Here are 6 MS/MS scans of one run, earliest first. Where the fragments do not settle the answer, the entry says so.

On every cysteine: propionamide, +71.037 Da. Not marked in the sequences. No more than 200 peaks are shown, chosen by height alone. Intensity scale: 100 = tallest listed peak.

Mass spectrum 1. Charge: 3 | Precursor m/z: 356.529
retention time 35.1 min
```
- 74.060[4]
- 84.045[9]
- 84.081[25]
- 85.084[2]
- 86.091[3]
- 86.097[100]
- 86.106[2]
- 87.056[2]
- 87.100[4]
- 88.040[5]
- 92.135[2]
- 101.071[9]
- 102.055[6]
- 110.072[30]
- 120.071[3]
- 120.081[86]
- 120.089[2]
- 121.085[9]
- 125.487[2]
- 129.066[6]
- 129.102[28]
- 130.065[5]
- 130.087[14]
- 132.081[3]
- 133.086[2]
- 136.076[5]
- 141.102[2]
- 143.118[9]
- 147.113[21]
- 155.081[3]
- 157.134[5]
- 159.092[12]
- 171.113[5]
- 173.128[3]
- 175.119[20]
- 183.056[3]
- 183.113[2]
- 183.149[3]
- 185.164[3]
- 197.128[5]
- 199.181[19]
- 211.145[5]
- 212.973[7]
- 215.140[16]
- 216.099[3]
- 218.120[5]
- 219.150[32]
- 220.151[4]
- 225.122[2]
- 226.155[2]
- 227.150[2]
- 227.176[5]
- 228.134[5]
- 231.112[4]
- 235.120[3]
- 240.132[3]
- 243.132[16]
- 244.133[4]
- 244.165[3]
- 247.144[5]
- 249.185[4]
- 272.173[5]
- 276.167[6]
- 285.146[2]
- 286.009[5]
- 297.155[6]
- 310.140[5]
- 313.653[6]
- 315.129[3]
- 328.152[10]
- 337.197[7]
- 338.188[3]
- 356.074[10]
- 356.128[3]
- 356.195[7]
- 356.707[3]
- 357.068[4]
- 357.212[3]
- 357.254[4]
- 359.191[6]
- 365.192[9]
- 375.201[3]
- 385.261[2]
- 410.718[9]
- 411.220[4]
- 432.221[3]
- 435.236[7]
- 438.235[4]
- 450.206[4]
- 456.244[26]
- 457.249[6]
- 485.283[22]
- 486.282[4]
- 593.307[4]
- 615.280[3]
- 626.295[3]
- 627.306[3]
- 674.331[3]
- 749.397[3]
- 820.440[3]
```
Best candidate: FVAGVHPPDK picked at isotope +1
Certainty: secure
Close rivals: n/a
Calculated mass: 1065.5607 Da
Protein match: Heat shock protein family A (Hsp70) member 12B (HSPA12B, A0A3Q1MFK9)
Species: Bos taurus
Observed mass: 1066.565 Da (M+1 peak)
Order not shown by the fragments: F1-V2, P8-D9
Matched peaks:
y1: 147.113
y1^2: 74.060
y3: 359.191
y4: 456.244
y5: 593.307
y5^2: 297.155
y7: 749.397
y8: 820.440
y8^2: 410.718
b2: 247.144
b4: 375.201
y1-18: 129.102
y1-17: 130.087
y4-18: 438.235
a2: 219.150
p^3: 356.195
VAG internal: 228.134
PPD internal: 310.140
AGVH internal: 365.192
immonium K-17: 84.081
immonium D: 88.040
immonium H: 110.072
immonium F: 120.081
immonium K-17+i: 85.084
immonium F+i: 121.085
a2+i: 220.151
y8^2+i: 411.220
y4+i: 457.249

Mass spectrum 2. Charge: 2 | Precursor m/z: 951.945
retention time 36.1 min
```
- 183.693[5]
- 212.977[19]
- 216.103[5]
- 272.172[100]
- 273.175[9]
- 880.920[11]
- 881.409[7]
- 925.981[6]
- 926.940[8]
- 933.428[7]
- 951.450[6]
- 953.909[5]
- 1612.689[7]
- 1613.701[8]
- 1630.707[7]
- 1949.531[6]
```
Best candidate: EGNEEEKDSRDLLDPR picked at isotope +1
Certainty: uncertain
Close rivals: n/a
Observed mass: 1901.875 Da (M+1 peak)
Matched peaks:
y2: 272.172
b14: 1630.707
b14-18: 1612.689
p^2: 951.450
y2+i: 273.175
b14-18+i: 1613.701

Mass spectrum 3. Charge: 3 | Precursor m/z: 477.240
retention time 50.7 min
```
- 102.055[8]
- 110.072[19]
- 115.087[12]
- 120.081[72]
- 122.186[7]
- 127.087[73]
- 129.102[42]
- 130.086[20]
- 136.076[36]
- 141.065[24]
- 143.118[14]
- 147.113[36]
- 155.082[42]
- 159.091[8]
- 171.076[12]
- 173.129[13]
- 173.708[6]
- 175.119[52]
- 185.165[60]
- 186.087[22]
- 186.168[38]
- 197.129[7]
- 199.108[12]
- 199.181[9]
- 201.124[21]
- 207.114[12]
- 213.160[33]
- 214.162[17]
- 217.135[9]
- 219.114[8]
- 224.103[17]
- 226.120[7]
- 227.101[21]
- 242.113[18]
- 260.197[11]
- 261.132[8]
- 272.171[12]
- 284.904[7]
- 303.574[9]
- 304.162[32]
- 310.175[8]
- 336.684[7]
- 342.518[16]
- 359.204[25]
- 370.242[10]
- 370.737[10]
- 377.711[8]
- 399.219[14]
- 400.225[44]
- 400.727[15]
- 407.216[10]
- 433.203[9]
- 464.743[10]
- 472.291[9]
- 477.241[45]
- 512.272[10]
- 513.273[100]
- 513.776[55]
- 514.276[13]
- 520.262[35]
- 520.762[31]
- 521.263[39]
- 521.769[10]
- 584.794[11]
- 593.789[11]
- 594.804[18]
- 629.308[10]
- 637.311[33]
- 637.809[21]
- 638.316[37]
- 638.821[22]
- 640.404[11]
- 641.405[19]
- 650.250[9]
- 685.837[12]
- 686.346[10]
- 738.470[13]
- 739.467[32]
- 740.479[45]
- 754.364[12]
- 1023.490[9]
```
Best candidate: GPSFP[Oxidation]EPLREER
Certainty: favoured
Close rivals: n/a
Observed mass: 1428.698 Da
Matched peaks:
y1: 175.119
y2: 304.162
y3: 433.203
y6^2: 400.225
y7^2: 464.743
y8^2: 521.263
y9^2: 594.804
y10^2: 638.316
b2: 155.082
b3: 242.113
y10-18^2: 629.308
b3-18: 224.103
a2: 127.087
p^3: 477.241
immonium E: 102.055
immonium F: 120.081
y6^2+i: 400.727
y8^2+i: 521.769
y10^2+i: 638.821

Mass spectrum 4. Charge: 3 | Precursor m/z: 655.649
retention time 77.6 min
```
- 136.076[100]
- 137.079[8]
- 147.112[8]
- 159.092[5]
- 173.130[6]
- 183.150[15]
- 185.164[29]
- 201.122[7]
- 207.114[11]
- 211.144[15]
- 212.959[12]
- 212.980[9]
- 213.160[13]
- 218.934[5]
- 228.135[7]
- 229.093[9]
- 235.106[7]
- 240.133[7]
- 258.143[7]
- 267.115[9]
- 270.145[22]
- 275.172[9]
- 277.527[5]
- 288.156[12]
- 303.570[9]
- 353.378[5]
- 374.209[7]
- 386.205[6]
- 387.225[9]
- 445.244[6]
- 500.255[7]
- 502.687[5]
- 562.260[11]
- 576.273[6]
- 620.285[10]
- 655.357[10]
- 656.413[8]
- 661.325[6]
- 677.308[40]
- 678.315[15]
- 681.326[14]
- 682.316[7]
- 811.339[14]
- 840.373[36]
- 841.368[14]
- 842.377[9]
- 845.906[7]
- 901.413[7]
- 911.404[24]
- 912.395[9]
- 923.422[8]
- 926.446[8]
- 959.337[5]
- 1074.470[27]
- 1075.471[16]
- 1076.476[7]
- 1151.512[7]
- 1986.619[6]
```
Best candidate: SSLVMYPIYAYGSEEQK
Certainty: secure
Close rivals: n/a
Calculated mass: 1963.9237 Da
Protein match: Glutaryl-CoA dehydrogenase, mitochondrial (GCDH, Q2KHZ9)
Species: Bos taurus
Observed mass: 1963.925 Da
Peptide ends: one end was not made by the enzyme
Order not shown by the fragments: S1-L3, M5-Y6, P7-I8, S13-E15
Matched peaks:
y1: 147.112
y2: 275.172
y5: 620.285
y6: 677.308
y7: 840.373
y8: 911.404
y9: 1074.470
b3: 288.156
b4: 387.225
b6: 681.326
y2-17: 258.143
y3-18: 386.205
b3-18: 270.145
b5-18: 500.255
PI-28 internal: 183.150
LV-28 internal: 185.164
SL internal: 201.122
YA-28 internal: 207.114
PI internal: 211.144
LV internal: 213.160
YA internal: 235.106
YPI internal: 374.209
PIYA internal: 445.244
immonium Y: 136.076
immonium Y+i: 137.079
y6+i: 678.315
y9+i: 1075.471
y9+2i: 1076.476

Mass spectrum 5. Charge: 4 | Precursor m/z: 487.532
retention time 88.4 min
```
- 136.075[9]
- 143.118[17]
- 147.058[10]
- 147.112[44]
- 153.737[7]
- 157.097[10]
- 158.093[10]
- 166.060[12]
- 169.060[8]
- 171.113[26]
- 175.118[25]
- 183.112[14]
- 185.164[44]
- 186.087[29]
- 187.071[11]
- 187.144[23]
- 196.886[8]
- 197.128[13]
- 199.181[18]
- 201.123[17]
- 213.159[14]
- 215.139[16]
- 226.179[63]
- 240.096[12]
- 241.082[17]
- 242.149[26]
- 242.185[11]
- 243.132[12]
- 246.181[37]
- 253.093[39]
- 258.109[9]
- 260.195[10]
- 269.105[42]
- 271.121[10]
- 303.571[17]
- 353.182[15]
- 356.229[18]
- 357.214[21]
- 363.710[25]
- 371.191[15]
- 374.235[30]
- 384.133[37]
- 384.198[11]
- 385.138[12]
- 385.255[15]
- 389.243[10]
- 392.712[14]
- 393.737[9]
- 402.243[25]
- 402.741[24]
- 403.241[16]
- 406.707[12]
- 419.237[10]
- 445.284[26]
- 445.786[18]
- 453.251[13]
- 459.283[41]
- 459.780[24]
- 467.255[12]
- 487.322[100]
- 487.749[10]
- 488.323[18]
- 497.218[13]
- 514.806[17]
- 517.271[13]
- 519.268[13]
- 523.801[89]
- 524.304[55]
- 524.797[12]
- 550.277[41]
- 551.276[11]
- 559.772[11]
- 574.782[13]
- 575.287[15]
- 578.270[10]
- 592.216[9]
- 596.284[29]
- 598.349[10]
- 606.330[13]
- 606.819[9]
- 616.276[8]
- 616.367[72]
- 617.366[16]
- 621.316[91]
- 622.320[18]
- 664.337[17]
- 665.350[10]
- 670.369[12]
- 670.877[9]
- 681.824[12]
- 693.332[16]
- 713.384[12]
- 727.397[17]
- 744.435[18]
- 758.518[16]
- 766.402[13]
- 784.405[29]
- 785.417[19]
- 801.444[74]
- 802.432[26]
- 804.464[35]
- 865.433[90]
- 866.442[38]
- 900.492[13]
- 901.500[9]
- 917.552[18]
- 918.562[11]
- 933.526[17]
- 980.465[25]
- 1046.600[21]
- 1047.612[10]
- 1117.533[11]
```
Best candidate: IKHPSALGLEVGQEIQVK picked at isotope +1
Certainty: secure
Close rivals: n/a
Calculated mass: 1945.0997 Da
Protein match: Polyribonucleotide nucleotidyltransferase 1, mitochondrial (PNPT1, A0AAA9T7E7)
Species: Bos taurus
Observed mass: 1946.099 Da (M+1 peak)
Order not shown by the fragments: I1-K2, H3-G8, E14-I15
Matched peaks:
y1: 147.112
y2: 246.181
y3: 374.235
y5: 616.367
y6: 744.435
y7: 801.444
b2: 242.185
b8: 804.464
b9: 917.552
b9^2: 459.283
b10: 1046.600
b10^2: 523.801
b17^2: 900.492
y3-18: 356.229
y3-17: 357.214
y5-18: 598.349
y6-17: 727.397
y6-18^2: 363.710
y7-17: 784.405
y7-17^2: 392.712
b8-18^2: 393.737
b10-18^2: 514.806
ALG internal: 242.149
QEI-18 internal: 353.182
QEI internal: 371.191
b9^2+i: 459.780
b10^2+i: 524.304
y5+i: 617.366
b9+i: 918.562
b10+i: 1047.612

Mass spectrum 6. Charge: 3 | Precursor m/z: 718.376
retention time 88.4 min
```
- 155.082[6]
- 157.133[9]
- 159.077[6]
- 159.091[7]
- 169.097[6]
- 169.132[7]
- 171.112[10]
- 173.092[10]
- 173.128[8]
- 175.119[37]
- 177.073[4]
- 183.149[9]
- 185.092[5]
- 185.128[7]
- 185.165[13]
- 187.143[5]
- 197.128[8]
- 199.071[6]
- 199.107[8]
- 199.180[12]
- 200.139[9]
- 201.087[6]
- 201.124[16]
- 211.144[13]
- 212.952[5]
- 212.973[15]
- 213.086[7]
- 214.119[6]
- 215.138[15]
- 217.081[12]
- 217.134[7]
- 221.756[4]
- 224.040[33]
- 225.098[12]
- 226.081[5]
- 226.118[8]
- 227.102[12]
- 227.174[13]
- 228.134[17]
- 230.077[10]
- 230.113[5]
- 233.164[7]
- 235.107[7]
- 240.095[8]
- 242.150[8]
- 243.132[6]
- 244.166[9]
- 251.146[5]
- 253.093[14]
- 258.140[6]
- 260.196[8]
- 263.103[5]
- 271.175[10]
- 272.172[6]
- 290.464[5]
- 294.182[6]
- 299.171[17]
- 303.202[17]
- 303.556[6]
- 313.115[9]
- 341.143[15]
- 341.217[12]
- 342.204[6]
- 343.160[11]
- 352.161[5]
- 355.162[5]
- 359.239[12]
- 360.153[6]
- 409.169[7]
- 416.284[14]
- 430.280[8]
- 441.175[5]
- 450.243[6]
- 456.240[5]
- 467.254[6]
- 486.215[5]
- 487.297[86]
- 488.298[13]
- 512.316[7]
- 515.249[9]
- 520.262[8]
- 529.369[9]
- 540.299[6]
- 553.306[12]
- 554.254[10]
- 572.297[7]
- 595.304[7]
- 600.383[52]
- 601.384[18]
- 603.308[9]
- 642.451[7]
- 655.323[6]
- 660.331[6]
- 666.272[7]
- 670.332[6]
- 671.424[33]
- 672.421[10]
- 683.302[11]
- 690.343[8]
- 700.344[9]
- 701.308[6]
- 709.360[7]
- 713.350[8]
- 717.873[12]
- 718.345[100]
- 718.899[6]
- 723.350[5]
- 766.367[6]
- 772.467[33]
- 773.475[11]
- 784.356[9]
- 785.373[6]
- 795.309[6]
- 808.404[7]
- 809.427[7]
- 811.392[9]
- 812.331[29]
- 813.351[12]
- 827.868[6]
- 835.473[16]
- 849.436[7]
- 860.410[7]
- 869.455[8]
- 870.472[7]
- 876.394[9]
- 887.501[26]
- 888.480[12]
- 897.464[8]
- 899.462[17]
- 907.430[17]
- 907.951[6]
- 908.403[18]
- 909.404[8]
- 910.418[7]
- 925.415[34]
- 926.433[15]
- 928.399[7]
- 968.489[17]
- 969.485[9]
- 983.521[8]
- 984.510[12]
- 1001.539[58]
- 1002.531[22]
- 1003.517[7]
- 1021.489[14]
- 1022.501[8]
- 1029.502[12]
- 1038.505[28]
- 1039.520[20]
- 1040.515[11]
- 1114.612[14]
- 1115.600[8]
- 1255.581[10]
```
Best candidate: NPDNLEELLLNDTALGALAR picked at isotope +1
Certainty: secure
Close rivals: n/a
Calculated mass: 2151.1172 Da
Protein match: Kinesin associated protein 3 (KIFAP3, A0AAA9S661)
Species: Bos taurus
Observed mass: 2152.106 Da (M+1 peak)
Order not shown by the fragments: N1-N4, L18-A19
Matched peaks:
y1: 175.119
y3: 359.239
y4: 430.280
y5: 487.297
y6: 600.383
y7: 671.424
y8: 772.467
y9: 887.501
y10: 1001.539
y11: 1114.612
b4: 441.175
b5: 554.254
b6: 683.302
b7: 812.331
b8: 925.415
b9: 1038.505
y9-17: 870.472
y10-18: 983.521
y10-17: 984.510
b6-17: 666.272
b7-17: 795.309
b8-18: 907.430
b8-17: 908.403
b9-17: 1021.489
TA-18 internal: 155.082
AL-28 internal: 157.133
LG internal: 171.112
TA internal: 173.092
PD-28 internal: 185.092
AL internal: 185.128
DT-18 internal: 199.071
LL-28 internal: 199.180
NL-28 internal: 200.139
PD internal: 213.086
LE-28 internal: 215.138
DT internal: 217.081
LL internal: 227.174
NL internal: 228.134
DN internal: 230.077
ALG internal: 242.150
LE internal: 243.132
LLN internal: 341.217
DNL internal: 343.160
y5+i: 488.298
y6+i: 601.384
y8+i: 773.475
b8-17+i: 909.404
b9-17+i: 1022.501

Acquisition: Source organism: Bos taurus. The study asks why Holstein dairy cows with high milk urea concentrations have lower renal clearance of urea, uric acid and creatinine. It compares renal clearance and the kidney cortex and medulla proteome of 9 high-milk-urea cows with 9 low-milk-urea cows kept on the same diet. The sample: strain: German Holstein; material: kidney cortex and medulla; medium: total mixed ration, 15% crude protein. Digestion protease: trypsin. Data acquired on Q Exactive HF.